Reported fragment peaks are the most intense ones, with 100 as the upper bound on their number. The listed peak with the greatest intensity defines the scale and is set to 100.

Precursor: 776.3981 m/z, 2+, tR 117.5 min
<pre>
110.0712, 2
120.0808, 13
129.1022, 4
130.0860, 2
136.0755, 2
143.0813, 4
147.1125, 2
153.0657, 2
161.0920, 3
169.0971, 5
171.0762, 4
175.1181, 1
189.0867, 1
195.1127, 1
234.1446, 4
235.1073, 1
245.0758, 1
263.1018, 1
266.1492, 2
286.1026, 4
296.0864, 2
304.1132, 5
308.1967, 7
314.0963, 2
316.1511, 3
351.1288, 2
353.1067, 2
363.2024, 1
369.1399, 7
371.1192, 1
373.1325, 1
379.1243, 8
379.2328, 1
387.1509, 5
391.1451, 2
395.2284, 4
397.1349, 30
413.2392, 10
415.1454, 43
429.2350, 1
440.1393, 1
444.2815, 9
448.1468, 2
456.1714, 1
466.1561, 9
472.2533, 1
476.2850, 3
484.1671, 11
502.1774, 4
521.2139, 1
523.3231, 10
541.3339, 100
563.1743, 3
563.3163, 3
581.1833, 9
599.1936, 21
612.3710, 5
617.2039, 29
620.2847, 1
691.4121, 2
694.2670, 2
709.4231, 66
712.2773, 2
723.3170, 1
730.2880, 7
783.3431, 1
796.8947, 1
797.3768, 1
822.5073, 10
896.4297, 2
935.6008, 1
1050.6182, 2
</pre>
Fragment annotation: y_1 = 147.11, y_2 = 234.14, y_4 = 444.28, y_5 = 541.33, y_6 = 612.37, y_7 = 709.42, y_8 = 822.51, y_10 = 1050.62, b_3 = 314.10, b_4 = 415.15, b_5 = 502.18, b_6 = 617.20, b_7 = 730.29, y_1-H2O = 129.10, y_1-NH3 = 130.09, y_5-H2O = 523.32, y_7-H2O = 691.41, b_3-H2O = 296.09, b_4-H2O = 397.13, b_5-H2O = 484.17, b_6-H2O = 599.19, b_7-H2O = 712.28, a_3 = 286.10, a_4 = 387.15, ST-CO internal = 161.09, PA internal = 169.10, ST-H2O internal = 171.08, ST internal = 189.09, PP internal = 195.11, PAP internal = 266.15, DST internal = 304.11, PPL internal = 308.20, SDL internal = 316.15, PAPP internal = 363.20, IPAP internal = 379.23, DSTS internal = 391.15, PPLS internal = 395.23, SDLI internal = 429.24, PAPPL internal = 476.29, PAPPLS internal = 563.32
Peptide candidates:
  [Gln->pyro-Glu]-QDSTSDLIPAPPLSK, probability 99%
PTMs: cyclisation to pyroglutamate on the N-terminus; Molecular formula: C68H110N16O25; Theoretical neutral mass: 1550.7828 Da; Cleavages seen: 11 of 14; Protein's organism: Homo sapiens; Precursor neutral mass: 1550.782 Da; Order not shown by the fragments: Q1-S3, P12-L13

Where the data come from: Origin (species): Homo sapiens. The study compares the proteins secreted by human tracheal/bronchial epithelial cells (hBEC) and small airway epithelial cells (hSAEC), with and without RSV infection. It profiles both culture supernatants and isolated exosomes. A workflow set up in telomerase-immortalized cells was then applied to three independently derived primary cultures. Dissociation method: HCD.